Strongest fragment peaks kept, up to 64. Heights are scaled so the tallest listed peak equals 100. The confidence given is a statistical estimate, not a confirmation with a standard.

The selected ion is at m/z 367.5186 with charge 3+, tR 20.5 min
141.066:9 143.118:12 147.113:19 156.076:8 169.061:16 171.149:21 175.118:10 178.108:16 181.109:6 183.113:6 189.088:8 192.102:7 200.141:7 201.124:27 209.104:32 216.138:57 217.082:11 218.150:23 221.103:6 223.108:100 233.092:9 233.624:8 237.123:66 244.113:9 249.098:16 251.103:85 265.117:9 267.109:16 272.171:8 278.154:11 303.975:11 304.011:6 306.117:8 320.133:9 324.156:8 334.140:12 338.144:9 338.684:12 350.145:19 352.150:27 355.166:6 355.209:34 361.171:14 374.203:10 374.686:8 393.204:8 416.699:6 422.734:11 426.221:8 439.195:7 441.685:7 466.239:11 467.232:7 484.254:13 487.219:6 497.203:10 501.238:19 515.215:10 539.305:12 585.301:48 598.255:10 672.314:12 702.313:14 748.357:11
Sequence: VSELHQEMK
Match confidence: 90%
Share of listed intensity explained: 7%; Cleavages seen: 5 of 8; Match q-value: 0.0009; Species: Bos taurus; Observed mass: 1099.534 Da; Order not shown by the fragments: S2-E3, H5-E7
Peak identities: 147.113 is y1 | 278.154 is y2 | 672.314 is y5 | 393.204 is y6^2 | 501.238 is y8^2

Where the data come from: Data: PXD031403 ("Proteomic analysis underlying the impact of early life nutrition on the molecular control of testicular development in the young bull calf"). The specimen is from Bos taurus. The sample: material: testes parenchyma. Digestion: trypsin. The measurements used Q Exactive as the mass spectrometer and HCD for fragmentation.